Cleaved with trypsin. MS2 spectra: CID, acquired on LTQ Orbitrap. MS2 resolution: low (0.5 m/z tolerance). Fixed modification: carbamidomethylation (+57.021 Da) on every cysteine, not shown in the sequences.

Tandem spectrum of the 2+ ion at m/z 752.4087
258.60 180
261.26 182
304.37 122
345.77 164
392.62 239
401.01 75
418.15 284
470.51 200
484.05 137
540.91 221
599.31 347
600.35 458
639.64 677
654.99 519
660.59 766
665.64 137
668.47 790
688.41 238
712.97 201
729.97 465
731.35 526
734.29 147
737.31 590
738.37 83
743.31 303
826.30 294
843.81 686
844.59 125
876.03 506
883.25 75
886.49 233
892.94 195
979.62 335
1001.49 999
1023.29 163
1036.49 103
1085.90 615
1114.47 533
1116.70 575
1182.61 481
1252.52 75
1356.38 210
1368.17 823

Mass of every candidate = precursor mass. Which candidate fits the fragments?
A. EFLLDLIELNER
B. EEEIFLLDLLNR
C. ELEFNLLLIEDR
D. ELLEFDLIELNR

Answer A: EFLLDLIELNER.

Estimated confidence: very strong
Peak identities:
401.01	y3-NH3
418.15	y3
600.35	b5-H2O
731.35	b6
743.31	precursor-H2O++
886.49	y7
1001.49	y8
1114.47	y9
1182.61	b10-H2O